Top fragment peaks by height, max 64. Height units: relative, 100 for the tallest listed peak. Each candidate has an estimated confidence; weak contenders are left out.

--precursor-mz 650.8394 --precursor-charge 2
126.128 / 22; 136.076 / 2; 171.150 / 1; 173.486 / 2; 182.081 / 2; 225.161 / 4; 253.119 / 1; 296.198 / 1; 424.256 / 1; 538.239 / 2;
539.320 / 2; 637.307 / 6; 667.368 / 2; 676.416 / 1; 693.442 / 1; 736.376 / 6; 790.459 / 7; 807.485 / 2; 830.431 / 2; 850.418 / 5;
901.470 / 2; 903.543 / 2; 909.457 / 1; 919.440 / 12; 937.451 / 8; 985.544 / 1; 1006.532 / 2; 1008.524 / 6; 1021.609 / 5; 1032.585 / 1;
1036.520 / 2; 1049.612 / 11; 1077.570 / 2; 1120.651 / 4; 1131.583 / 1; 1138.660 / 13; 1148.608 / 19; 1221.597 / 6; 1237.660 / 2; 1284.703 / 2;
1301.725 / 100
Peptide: RHEDVVNSVVF (0.90)
Modifications: none | Chemical formula: C57H89N17O18 | Calculated mass: 1299.6571 Da | Bond coverage: 6 of 10 | Protein's organism: Homo sapiens | Measured neutral mass: 1299.664 Da
Peaks accounted for:
* 538.24 = b4
* 637.31 = b5
* 736.38 = b6
* 850.42 = b7
* 909.46 = a8
* 919.44 = b8-H2O
* 937.45 = b8
* 1008.52 = a9
* 1036.52 = b9

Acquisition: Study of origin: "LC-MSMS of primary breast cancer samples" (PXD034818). The sample was taken from Homo sapiens. Conditions of this sample: material: primary breast tumour tissue; clinical group: breast cancer; treatment: none (no chemotherapy before resection); extract: MHC class I-associated peptides. The spectra come from peptides that were not subjected to protease digestion. Instrument: Orbitrap Fusion.